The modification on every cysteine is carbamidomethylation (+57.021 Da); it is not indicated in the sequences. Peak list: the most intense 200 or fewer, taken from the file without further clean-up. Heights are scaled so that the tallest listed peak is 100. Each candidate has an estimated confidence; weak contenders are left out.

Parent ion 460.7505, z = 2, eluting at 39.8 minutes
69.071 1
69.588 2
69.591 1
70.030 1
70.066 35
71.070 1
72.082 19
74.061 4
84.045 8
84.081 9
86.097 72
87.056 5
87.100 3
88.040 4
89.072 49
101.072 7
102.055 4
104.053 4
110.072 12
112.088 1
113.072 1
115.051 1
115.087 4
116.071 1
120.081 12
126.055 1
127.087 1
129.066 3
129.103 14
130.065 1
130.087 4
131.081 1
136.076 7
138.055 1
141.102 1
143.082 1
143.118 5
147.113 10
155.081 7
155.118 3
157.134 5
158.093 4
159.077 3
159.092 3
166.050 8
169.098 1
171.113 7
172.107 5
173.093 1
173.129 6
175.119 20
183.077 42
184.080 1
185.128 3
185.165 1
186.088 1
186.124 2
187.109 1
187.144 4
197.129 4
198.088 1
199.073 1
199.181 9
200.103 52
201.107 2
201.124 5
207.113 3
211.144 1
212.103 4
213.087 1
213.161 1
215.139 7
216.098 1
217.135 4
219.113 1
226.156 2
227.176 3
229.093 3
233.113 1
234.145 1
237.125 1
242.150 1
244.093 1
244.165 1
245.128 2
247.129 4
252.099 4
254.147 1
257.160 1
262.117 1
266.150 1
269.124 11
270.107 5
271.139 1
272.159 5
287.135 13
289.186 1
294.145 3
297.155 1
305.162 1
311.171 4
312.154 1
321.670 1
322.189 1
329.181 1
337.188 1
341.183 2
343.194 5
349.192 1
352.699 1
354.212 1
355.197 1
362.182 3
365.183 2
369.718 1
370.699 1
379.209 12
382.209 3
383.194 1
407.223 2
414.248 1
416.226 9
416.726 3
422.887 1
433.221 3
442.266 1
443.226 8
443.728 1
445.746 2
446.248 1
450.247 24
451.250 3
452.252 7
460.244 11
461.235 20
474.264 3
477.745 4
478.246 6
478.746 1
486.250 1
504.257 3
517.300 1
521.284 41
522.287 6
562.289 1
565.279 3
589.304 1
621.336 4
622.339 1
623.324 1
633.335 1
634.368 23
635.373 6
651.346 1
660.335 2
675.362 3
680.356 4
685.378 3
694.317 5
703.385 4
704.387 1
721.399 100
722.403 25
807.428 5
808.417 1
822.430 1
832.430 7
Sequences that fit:
1) AQSLAAGFR, 0.99
Modifications: none
Chemical formula: C40H65N13O12
Mass error: -1.2 ppm
Matched intensity: 57%
Bond coverage: 7 of 8
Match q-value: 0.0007
Observed mass: 919.486 Da
Order not fixed by the main ion series: A1-Q2
Annotation:
175.119,y1 +R
322.189,y2 +F
379.209,y3 +G
450.247,y4 +A
521.284,y5 +A
634.368,y6 +L
721.399,y7 +S
200.103,b2 +AQ
287.135,b3 +S
158.093,y1-NH3
305.162,y2-NH3
362.182,y3-NH3
433.221,y4-NH3
504.257,y5-NH3
703.385,y7-H2O
832.430,y8-NH3
416.226,y8-H2O^2
183.077,b2-NH3
269.124,b3-H2O
270.107,b3-NH3
382.209,b4-H2O
383.194,b4-NH3
172.107,a2
115.087,internal AA-CO
129.066,internal AG
143.082,internal AA
157.134,internal LA-CO
173.129,internal SL-CO
185.128,internal LA
198.088,internal QS-H2O
201.124,internal SL
216.098,internal QS
272.159,internal SLA
311.171,internal QSL-H2O
329.181,internal QSL
84.045,Imm-Q-NH3
86.097,Imm-L/I
101.072,Imm-Q
112.088,Imm-R-NH3
120.081,Imm-F
87.100,Imm-L/I isotope
184.080,b2-NH3 isotope
201.107,b2 isotope
416.726,y8-H2O^2 isotope
451.250,y4 isotope
522.287,y5 isotope
635.373,y6 isotope
704.387,y7-H2O isotope
722.403,y7 isotope

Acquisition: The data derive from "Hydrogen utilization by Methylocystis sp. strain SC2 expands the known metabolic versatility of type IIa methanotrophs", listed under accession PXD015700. Sample species: Methylocystis hydrogenophila. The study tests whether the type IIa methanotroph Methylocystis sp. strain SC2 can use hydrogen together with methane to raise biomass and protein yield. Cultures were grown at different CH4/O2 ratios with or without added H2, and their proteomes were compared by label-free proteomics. Sample conditions: strain: SC2; material: cells. Digestion protease: trypsin. Instrument used: Q Exactive.